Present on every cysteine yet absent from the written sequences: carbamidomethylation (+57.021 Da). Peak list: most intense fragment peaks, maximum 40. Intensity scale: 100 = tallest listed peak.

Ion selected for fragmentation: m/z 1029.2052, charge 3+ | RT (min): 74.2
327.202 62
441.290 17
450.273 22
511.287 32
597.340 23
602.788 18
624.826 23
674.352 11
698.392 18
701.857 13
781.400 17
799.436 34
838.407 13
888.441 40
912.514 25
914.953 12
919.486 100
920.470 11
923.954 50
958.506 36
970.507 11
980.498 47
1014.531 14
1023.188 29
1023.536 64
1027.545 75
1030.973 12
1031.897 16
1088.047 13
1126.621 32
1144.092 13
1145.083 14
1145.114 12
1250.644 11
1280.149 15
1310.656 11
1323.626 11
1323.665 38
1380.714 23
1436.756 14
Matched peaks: 450.273 y4, 597.340 y5 +F, 698.392 y6 +T, 799.436 y7 +T, 912.514 y8 +I, 1027.545 y9 +D, 1126.621 y10 +V, 919.486 y19^2+, 1280.149 y26^2+, 1323.665 y27^2+ +S, 920.470 y28^3+ +I, 1436.756 y29^2+ +L, 327.202 b3 +NVL, 624.826 b12^2+, 701.857 b14^2+ +PG, 888.441 b19^2+, 923.954 b20^2+ +A, 980.498 b21^2+ +L, 1144.092 b24^2+ +VDI, 914.953 b20-H2O^2+, 1023.188 precursor-H2O^3+, 1023.536 precursor-NH3^3+
Assignment: NVLISGTHTHSTPGGTGGTALVDITTFGFVK
Est. probability: 0.99
Could also be: -
Mods: none | Molecular formula: C137H217N37O44 | Intensity explained: 72% | Precursor neutral mass: 3084.594 Da

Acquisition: The sample comes from Adineta vaga. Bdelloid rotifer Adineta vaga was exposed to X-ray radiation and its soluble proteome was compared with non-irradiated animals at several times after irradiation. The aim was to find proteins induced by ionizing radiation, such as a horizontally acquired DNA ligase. Sample details: material: whole animal soluble protein extract. The digest was prepared with trypsin. Measured on timsTOF Pro.